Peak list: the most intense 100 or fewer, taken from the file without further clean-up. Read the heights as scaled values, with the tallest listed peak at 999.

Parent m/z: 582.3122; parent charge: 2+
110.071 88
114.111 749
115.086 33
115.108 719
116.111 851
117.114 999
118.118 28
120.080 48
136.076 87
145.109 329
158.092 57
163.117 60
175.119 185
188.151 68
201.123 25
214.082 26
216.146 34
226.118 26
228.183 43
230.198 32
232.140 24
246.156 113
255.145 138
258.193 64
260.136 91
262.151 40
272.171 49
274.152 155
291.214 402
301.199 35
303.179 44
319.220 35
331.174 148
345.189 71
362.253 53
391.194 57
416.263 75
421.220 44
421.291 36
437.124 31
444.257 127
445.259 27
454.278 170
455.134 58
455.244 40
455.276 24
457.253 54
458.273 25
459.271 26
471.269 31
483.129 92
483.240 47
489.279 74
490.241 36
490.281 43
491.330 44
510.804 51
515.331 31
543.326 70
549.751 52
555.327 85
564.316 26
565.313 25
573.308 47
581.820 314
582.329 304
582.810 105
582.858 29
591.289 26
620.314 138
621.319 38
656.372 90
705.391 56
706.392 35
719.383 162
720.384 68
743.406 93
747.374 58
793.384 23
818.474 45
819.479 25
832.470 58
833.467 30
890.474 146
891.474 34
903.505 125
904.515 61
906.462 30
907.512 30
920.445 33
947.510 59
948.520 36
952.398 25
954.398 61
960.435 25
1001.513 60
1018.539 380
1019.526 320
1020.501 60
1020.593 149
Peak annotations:
y1+ +K[iTRAQ4plex] 291.21
y2+ +Y 454.28
y3+ +T 555.33
y4+ +T 656.37
y5+ +S 743.41
y6+ +F 890.47
b1+ +[iTRAQ4plex]-E 274.15
b2+ +F 421.22
b3-H2O+ 490.24
b4-H2O+ 591.29
a1+ 246.16
prec-H2O++ 573.31
imm F 120.08
imm Y 136.08
whole tag 145.11
tag reporter 114.11
tag reporter 115.11
tag reporter 116.11
tag reporter 117.11
tag reporter M+1 118.12
y6+ M+1 891.47
Match: [iTRAQ4plex]-EFSTTYK[iTRAQ4plex]
Match confidence: 0.98
Other possibilities: none close
Mods: an iTRAQ 4-plex tag on the N-terminus and an iTRAQ 4-plex tag on K7
Elemental formula: C48[13C]6H82N10[15N]2O16
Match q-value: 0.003
Source protein: Spectrin alpha chain, erythrocytic 1 (Spta1, P08032)
Location: 2271-2277
Taxon: Mus musculus

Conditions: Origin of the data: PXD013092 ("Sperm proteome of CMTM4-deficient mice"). The specimen is from Mus musculus. Experimental condition: material: sperm; itraq mix: Cmtm4 knockout and wild type. Enzyme: trypsin. Instrument used: Q Exactive.